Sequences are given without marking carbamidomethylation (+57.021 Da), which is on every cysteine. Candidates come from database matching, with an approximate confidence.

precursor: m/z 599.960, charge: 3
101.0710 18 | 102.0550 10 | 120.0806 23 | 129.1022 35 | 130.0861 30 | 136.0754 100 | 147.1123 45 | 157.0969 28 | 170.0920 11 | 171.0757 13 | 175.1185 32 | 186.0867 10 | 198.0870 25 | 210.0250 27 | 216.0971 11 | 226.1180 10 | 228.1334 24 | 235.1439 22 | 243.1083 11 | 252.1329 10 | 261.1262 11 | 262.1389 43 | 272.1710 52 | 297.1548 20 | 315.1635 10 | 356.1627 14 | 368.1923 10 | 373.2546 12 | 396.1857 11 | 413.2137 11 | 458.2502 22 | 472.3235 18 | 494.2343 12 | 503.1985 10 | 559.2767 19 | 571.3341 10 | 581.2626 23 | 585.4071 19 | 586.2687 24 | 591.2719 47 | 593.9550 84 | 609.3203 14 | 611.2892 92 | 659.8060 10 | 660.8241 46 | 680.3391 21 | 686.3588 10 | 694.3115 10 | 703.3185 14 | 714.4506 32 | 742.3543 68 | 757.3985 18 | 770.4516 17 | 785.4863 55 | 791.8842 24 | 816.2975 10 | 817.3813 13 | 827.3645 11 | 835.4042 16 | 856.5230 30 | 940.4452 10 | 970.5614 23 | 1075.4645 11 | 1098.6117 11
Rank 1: QSVYVPRDEDFSIDK
Confidence in the match: very high, 99%
Modified residues: none
Chemical formula: C79H120N20O28
Theoretical neutral mass: 1796.8581 Da
Bond coverage: 8 of 14
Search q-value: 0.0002
Measured neutral mass: 1796.858 Da
Residues the ladder does not order: P6-D10, F11-I13
Labelled peaks: 101.0710 a1, 102.0550 imm(E), 120.0806 imm(F), 129.1022 y1-H2O, 130.0861 y1-NH3, 136.0754 imm(Y), 147.1123 y1, 198.0870 b2-H2O, 216.0971 b2, 262.1389 y2, 297.1548 b3-H2O, 315.1635 b3, 586.2687 b10-H2O++, 593.9550 p-H2O+++, 609.3203 y5, 611.2892 y10++, 659.8060 b11-H2O++, 660.8241 y11++, 703.3185 b12-H2O++, 742.3543 y12++, 791.8842 y13++, 817.3813 b14-H2O++, 835.4042 y14++

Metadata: The sample under study is from Marchantia polymorpha. Experimental condition: run type: fraction series; material: thallus with rhizoids; pooled conditions: Tak-1, Tak-2, Mpfer-1, Mpmri-1; extract: strong cation exchange fractionation; fraction: SCX fraction 6. The proteins had been digested by trypsin. Setup: Q Exactive Plus, HCD.